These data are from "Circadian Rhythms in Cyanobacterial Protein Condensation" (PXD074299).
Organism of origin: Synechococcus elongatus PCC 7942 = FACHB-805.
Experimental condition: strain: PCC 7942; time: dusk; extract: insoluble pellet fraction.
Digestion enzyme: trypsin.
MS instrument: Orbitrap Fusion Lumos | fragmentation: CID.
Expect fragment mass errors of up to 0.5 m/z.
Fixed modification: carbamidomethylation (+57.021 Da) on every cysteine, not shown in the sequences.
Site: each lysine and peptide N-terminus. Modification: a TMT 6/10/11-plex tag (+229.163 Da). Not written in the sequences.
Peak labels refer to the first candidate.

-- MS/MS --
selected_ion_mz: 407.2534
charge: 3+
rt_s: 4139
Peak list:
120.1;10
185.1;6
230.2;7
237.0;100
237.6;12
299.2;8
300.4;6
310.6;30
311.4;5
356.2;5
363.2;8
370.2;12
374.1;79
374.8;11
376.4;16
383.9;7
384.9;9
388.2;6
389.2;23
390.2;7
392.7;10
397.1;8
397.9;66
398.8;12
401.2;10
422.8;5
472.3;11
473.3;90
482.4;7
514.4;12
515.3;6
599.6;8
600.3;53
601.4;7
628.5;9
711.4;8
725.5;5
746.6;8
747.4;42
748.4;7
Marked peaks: 237.0 y2++ | 473.3 y2 | 374.1 b5++ | 600.3 b4 | 747.4 b5 | 310.6 y3++ | 376.4 y1 | 120.1 imm. F | 601.4 b4 iso1 | 748.4 b5 iso1 | 388.2 a2 | 422.8 b6++
Best hit: DAIAFPK (high)
Mods: only the fixed ones | Monoisotopic mass: 1218.7378 Da | Mass error: +0.5 ppm | Intensity explained: 59% | Order not shown by the fragments: D1-A4